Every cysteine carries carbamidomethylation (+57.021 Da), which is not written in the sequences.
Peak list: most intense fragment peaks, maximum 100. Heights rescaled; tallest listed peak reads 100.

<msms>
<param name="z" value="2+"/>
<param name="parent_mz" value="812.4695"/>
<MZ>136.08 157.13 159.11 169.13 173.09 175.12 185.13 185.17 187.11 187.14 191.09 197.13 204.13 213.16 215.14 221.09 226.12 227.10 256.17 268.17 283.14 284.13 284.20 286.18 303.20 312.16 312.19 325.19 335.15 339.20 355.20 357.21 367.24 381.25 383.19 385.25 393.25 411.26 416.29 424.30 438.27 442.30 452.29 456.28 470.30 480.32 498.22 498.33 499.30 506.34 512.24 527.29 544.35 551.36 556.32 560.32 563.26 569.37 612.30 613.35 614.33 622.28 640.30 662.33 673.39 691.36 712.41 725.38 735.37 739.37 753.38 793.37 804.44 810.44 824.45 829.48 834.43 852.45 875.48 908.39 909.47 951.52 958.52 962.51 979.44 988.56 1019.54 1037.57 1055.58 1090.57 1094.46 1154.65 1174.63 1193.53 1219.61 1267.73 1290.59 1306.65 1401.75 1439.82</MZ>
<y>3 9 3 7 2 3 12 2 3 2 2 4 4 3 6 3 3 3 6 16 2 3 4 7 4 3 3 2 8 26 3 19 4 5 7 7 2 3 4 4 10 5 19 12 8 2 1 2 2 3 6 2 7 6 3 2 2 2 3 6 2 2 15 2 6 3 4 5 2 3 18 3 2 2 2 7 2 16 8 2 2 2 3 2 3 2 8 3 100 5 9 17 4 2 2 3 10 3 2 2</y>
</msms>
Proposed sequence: AIATLVPEGVEGAIVGK 99%
PTMs: none
Chemical formula: C73H126N18O23
Calculated monoisotopic mass: 1622.9243 Da
Error: +0.1 ppm
Bonds covered: 12 of 16
Taxon: Streptomyces rimosus
Measured neutral mass: 1622.924 Da
Peak annotations: 204.13 -> y(2) +GK; 303.20 -> y(3) +V; 416.29 -> y(4) +I; 544.35 -> y(6) +GA; 673.39 -> y(7) +E; 829.48 -> y(9) +GV; 958.52 -> y(10) +E; 1055.58 -> y(11) +P; 1154.65 -> y(12) +V; 1267.73 -> y(13) +L; 1439.82 -> y(15) +AT; 185.13 -> b(2) +AI; 256.17 -> b(3) +A; 357.21 -> b(4) +T; 470.30 -> b(5) +L; 569.37 -> b(6) +V; 187.11 -> y(2)-NH3; 286.18 -> y(3)-NH3; 1037.57 -> y(11)-H2O; 339.20 -> b(4)-H2O; 452.29 -> b(5)-H2O; 551.36 -> b(6)-H2O; 157.13 -> a(2); 442.30 -> a(5); 169.13 -> internal VP-CO; 173.09 -> internal AT; 185.17 -> internal LV-CO; 187.14 -> internal TL-CO; 197.13 -> internal VP; 213.16 -> internal LV; 215.14 -> internal TL; 227.10 -> internal PE; 284.13 -> internal PEG; 284.20 -> internal AIV; 383.19 -> internal VPEG; 385.25 -> internal ATLV; 411.26 -> internal TLVP; 512.24 -> internal PEGVE

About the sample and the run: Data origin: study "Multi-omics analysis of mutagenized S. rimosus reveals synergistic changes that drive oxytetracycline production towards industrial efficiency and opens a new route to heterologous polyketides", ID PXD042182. Sampled organism(s): Streptomyces rimosus subsp. rimosus. Sample conditions: material: cells. For digestion, trypsin was used. The mass spectrometer was Q Exactive HF. The peak lists were processed by MaxQuant, which moves fragments of known charge to their 1+ m/z.